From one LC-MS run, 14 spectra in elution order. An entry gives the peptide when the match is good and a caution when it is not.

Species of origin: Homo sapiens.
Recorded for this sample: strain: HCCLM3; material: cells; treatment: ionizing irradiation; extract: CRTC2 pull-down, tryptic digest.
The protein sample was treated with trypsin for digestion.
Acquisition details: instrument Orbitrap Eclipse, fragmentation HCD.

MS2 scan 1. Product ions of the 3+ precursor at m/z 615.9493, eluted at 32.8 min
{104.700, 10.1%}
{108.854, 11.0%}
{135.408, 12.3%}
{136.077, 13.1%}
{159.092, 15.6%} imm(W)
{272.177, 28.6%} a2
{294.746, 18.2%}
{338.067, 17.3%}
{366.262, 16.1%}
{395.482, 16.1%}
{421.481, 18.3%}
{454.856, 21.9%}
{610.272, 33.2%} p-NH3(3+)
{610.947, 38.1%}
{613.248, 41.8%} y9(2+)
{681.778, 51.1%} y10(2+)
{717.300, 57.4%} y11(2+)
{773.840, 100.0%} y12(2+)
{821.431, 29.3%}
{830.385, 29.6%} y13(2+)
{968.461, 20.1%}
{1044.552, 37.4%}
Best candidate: WLLAHC[Cysteinyl]GRPQTEC[Carbamidomethyl]R
Posterior probability: 35%
Observed mass: 1844.826 Da

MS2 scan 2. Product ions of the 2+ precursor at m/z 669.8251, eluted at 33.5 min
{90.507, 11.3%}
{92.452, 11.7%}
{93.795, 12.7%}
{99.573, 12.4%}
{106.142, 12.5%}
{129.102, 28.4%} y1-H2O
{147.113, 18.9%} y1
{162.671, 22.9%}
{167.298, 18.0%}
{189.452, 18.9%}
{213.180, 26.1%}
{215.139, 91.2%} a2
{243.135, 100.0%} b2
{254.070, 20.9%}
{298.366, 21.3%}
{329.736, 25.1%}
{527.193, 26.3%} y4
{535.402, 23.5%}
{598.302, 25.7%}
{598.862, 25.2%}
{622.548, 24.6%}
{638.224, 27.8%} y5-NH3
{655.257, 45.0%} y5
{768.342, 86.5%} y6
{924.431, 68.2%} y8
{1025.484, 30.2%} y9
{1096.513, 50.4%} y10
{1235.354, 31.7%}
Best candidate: IEATGVIQSC[Cysteinyl]AK
Posterior probability: 85%
Monoisotopic mass: 1337.6319 Da; Protein match: Pericentriolar material 1 protein (PCM1, Q15154); Observed mass: 1337.636 Da; Order not fixed by the main ion series: I1-E2, G5-V6, S9-A11

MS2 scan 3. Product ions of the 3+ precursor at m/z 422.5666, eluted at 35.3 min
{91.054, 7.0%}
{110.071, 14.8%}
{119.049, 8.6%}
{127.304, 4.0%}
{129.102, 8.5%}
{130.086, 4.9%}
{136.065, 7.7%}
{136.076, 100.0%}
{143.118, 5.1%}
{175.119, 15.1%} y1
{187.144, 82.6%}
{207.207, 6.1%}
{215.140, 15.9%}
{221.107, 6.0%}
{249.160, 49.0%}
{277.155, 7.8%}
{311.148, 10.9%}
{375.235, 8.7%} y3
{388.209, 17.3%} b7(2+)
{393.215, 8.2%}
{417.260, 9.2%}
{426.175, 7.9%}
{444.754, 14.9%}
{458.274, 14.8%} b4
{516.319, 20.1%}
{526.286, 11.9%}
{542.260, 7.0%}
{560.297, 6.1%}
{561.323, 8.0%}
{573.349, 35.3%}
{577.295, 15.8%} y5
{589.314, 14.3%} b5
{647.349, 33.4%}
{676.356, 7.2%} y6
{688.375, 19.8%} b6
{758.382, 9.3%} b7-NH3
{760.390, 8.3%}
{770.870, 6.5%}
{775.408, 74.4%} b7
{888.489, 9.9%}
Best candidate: RSTLMVSDVTR with an M+1 precursor
Posterior probability: 90%
Monoisotopic mass: 1263.6605 Da; Protein match: E3 ubiquitin-protein ligase RNF213 (RNF213, Q63HN8); Observed mass: 1264.678 Da (M+1 peak); Order not fixed by the main ion series: R1-L4, V9-T10

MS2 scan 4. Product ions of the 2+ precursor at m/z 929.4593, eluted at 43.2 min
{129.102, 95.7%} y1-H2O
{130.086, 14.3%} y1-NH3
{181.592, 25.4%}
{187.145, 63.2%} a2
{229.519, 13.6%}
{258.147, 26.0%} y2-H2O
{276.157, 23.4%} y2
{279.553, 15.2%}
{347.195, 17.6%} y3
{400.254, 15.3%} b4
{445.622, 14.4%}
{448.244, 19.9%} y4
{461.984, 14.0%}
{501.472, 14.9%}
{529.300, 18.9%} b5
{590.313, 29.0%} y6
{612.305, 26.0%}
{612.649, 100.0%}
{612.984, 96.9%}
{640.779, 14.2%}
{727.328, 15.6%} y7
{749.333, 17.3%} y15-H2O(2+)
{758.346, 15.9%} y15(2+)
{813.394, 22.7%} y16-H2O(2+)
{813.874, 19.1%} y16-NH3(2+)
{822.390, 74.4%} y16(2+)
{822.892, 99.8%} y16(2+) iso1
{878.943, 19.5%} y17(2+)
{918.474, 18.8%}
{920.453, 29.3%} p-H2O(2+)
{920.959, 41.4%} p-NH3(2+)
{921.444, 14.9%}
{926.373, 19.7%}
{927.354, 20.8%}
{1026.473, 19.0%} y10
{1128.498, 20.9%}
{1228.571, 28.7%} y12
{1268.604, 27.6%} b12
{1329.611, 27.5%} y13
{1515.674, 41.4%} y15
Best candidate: TLKGETTTEAVDAATAEK and a sodium ion in place of a proton (+21.982 Da), position not fixed by the fragments
Posterior probability: 90%
Protein match: Immunoglobulin G-binding protein G (spg, P06654); Observed mass: 1856.904 Da

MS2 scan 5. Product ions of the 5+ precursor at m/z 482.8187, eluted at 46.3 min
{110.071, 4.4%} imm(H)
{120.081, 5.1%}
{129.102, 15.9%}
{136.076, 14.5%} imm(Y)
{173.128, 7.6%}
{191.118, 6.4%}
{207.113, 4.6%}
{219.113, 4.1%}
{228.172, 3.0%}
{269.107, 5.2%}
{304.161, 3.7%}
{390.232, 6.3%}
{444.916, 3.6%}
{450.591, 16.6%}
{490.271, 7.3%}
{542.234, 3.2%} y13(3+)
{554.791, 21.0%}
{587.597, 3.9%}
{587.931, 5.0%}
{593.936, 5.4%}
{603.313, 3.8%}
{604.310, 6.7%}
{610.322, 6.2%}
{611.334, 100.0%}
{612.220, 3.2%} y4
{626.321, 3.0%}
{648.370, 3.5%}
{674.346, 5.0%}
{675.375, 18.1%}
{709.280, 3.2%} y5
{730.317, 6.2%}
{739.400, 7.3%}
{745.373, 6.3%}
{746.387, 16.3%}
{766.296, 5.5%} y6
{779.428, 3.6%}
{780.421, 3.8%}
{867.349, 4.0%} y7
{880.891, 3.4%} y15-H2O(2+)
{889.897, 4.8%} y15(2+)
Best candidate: YSIMHPGTHVWPHTGPTNC[Cysteinyl]R
Posterior probability: 35%
Observed mass: 2409.057 Da

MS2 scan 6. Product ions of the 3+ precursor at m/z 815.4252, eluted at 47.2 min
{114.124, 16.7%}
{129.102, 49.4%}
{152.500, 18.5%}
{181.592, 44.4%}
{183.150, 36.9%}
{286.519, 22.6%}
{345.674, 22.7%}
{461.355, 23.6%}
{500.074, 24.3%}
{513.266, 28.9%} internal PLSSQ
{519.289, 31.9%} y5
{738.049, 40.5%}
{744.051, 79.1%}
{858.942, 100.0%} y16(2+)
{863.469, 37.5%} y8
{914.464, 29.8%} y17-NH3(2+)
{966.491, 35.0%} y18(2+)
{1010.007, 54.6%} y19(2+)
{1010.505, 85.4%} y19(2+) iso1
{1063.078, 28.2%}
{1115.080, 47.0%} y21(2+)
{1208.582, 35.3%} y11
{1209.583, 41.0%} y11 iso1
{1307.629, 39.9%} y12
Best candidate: SKPLSSQPQAIVTEDKTDISSGR
Posterior probability: 90%
Monoisotopic mass: 2443.2554 Da; Protein match: DNA mismatch repair protein Mlh1 (MLH1, P40692); Observed mass: 2443.254 Da; Order not fixed by the main ion series: S1-K2, P3-L4, S6-Q7, P8-I11, T13-D15, K16-D18, I19-R23

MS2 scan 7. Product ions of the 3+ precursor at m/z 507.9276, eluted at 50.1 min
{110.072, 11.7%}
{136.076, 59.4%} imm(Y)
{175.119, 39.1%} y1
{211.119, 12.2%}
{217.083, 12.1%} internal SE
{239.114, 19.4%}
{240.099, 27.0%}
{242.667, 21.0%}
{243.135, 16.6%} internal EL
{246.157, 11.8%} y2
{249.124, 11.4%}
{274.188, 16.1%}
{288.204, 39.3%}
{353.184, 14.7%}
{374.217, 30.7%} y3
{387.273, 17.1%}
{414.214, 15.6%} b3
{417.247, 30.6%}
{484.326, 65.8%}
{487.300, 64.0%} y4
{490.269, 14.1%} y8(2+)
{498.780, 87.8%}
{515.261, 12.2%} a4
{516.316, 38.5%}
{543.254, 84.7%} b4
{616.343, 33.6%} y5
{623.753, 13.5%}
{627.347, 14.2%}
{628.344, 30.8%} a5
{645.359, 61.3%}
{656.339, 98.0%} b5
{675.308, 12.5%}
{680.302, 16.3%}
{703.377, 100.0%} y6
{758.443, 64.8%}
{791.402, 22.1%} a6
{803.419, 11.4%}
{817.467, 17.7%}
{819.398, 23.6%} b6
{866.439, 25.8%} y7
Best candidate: RQEELYSELQAR
Posterior probability: 99%
Monoisotopic mass: 1520.7583 Da; Protein match: Plectin (PLEC, Q15149); Observed mass: 1520.761 Da; Order not fixed by the main ion series: R1-E3

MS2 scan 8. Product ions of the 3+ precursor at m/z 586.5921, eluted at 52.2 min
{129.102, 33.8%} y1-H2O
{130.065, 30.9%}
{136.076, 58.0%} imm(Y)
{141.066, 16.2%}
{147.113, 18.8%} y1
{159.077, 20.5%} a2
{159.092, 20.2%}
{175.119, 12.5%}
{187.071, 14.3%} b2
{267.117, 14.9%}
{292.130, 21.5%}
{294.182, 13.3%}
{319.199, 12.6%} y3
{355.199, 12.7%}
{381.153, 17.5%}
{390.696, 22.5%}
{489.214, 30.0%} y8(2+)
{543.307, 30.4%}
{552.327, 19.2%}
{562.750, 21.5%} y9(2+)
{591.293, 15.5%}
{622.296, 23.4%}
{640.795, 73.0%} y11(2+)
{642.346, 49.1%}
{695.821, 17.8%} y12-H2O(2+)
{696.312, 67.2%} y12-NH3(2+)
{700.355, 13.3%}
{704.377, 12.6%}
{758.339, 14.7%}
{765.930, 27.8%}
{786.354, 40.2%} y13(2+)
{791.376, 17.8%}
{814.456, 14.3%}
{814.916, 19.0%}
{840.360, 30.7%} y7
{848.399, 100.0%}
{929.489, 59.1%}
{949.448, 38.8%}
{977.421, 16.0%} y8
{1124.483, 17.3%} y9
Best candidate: GEYQGVFHC[Cysteinyl]AVETAK
Posterior probability: 85%
Monoisotopic mass: 1756.7549 Da; Protein match: Mitochondrial dicarboxylate carrier (SLC25A10, Q9UBX3); Observed mass: 1756.754 Da; Order not fixed by the main ion series: G1-E2, Y3-Q4, G5-V6, C9-E12, T13-A14

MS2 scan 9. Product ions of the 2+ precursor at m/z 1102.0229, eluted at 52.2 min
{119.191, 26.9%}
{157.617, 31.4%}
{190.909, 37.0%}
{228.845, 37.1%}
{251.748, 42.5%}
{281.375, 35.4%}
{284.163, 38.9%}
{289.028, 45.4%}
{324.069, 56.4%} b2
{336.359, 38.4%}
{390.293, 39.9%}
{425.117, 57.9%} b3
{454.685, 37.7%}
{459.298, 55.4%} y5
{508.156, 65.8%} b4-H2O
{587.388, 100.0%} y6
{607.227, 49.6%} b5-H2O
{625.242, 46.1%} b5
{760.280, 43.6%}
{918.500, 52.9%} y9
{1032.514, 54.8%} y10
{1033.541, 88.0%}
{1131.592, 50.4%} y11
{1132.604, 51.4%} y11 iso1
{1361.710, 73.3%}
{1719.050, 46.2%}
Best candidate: TC[Cysteinyl]TTVAFTQVNSEDKGALAK
Posterior probability: 40%
Observed mass: 2202.031 Da

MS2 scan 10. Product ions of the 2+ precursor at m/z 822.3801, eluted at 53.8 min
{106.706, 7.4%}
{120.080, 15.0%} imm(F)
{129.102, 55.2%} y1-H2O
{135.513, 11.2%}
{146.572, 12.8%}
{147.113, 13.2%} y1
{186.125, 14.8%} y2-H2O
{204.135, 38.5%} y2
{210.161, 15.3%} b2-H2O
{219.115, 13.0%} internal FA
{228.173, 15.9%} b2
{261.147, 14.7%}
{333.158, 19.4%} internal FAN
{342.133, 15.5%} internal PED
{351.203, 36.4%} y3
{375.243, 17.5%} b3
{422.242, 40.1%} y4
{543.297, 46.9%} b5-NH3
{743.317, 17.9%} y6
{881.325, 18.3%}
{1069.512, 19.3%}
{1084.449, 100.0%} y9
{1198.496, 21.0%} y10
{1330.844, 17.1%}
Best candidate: KVFANPEDC[Cysteinyl]VAFGK
Posterior probability: 85%
Monoisotopic mass: 1642.7483 Da; Protein match: Microsomal glutathione S-transferase 1 (MGST1, P10620); Observed mass: 1642.746 Da; Order not fixed by the main ion series: K1-V2, P6-D8, C9-V10

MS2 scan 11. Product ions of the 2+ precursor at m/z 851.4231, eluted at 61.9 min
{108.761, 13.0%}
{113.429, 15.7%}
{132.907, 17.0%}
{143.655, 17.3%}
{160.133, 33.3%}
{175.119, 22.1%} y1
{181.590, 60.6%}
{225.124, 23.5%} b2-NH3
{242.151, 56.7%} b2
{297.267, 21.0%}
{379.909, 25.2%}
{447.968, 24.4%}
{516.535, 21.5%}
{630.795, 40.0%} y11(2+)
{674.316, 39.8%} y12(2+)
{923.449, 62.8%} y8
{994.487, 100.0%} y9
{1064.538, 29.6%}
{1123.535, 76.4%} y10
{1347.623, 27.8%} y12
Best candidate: LQISHEAAAC[Cysteinyl]ITGLR
Posterior probability: 80%
Observed mass: 1700.832 Da

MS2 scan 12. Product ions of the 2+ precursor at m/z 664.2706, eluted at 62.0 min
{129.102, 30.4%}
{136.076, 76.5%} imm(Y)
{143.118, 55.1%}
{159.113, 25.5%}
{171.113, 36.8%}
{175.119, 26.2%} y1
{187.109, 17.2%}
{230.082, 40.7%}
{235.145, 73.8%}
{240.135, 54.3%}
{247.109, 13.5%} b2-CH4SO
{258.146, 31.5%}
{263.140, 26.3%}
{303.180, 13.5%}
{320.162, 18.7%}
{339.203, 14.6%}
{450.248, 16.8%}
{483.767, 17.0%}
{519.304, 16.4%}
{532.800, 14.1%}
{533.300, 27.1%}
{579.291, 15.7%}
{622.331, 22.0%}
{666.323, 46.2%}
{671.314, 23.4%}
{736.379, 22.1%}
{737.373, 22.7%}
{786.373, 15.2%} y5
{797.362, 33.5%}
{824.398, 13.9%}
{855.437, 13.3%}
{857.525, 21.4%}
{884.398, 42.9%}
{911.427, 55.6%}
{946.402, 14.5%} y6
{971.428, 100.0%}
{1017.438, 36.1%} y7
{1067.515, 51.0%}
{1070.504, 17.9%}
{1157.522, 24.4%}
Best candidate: YM[Oxidation]AC[Carbamidomethyl]C[Cysteinyl]LLYR
Posterior probability: 40%
Observed mass: 1326.527 Da

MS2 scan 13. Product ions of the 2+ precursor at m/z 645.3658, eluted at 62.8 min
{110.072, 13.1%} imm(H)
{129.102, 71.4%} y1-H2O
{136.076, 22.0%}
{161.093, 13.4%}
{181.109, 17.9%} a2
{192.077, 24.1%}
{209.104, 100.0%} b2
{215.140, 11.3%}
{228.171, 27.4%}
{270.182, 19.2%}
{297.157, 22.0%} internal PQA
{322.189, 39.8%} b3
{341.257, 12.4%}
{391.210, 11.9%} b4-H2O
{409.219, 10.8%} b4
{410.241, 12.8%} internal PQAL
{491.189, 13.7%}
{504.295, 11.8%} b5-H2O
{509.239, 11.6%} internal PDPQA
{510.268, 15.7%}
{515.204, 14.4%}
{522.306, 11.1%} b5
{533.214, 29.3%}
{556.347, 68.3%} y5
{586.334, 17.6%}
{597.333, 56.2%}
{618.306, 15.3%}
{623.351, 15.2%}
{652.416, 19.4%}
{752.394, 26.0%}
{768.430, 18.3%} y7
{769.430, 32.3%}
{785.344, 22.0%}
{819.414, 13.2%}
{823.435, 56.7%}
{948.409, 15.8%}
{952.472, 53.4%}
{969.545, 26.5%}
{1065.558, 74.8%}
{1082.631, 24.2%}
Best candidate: AHLSLPDPQALK
Posterior probability: 90%
Monoisotopic mass: 1288.7139 Da; Protein match: Progranulin (GRN, P28799); Observed mass: 1288.717 Da; Order not fixed by the main ion series: A1-H2, P6-D7, P8-K12

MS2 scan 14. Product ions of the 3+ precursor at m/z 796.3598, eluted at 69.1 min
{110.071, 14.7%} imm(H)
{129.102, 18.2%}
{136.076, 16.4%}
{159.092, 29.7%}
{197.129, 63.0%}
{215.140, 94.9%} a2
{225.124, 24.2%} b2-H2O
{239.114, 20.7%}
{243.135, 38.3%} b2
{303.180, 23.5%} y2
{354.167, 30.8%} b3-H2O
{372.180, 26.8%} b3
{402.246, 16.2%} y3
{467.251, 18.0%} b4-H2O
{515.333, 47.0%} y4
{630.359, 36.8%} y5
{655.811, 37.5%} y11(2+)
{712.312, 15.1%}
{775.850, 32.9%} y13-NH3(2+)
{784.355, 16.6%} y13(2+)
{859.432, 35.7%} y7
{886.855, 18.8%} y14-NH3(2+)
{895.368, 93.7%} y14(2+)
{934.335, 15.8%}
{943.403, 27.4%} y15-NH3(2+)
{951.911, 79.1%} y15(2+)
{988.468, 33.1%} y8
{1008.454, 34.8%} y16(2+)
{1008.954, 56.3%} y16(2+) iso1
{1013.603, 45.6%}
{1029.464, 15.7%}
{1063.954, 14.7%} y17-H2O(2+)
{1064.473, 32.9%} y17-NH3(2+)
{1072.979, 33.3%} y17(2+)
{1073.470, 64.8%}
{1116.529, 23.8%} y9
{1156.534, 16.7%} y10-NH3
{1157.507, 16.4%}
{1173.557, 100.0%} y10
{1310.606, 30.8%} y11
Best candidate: EIELLC[Cysteinyl]QEHGQENDDLVQR
Posterior probability: 90%
Monoisotopic mass: 2386.0529 Da; Protein match: Microtubule-associated protein RP/EB family member 2 (MAPRE2, Q15555); Observed mass: 2386.058 Da; Order not fixed by the main ion series: E1-I2, Q7-E8, N13-D14, Q18-R19